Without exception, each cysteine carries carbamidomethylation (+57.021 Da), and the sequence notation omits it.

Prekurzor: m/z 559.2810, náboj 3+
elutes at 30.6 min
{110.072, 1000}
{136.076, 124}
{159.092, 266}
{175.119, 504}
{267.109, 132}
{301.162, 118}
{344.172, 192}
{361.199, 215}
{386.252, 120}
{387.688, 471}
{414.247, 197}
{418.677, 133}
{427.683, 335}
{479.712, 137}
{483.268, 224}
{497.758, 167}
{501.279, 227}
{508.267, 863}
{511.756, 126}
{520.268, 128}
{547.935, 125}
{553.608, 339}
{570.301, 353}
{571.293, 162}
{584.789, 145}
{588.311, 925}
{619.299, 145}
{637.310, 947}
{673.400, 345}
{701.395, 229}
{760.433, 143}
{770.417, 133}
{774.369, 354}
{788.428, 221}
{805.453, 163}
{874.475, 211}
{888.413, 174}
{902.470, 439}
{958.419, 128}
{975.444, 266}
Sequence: RGSISSLSNHEFWR
Confidence: 99%
PTMs: none | Chemical formula: C73H110N24O22 | Matched intensity: 90% | Bond coverage: 11 of 13 | Stretches of unproven order: R1-S3
Annotation: y1 +R 175.119; y2 +W 361.199; y3 +F 508.267; y4 +E 637.310; y5 +H 774.369; y5++ 387.688; y6 +N 888.413; y7 +S 975.444; b3 +RGS 301.162; b4 +I 414.247; b5 +S 501.279; b6 +S 588.311; b7 +L 701.395; b8 +S 788.428; b9 +N 902.470; b10++ +H 520.268; b11++ +E 584.789; y2-NH3 344.172; y4-H2O 619.299; y7-NH3 958.419; y7-NH3++ 479.712; b5-H2O 483.268; b6-H2O 570.301; b8-H2O 770.417; b10-NH3++ 511.756; a4 386.252; a7 673.400; a8 760.433; a9 874.475; p-NH3+++ 553.608; int(HE) 267.109; imm H 110.072; imm W 159.092

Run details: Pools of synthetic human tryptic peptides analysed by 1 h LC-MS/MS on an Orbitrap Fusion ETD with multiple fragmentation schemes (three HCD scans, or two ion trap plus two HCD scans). Recorded for this sample: run type: standard. Fragmentation used: HCD. Origin: chemical peptide synthesis.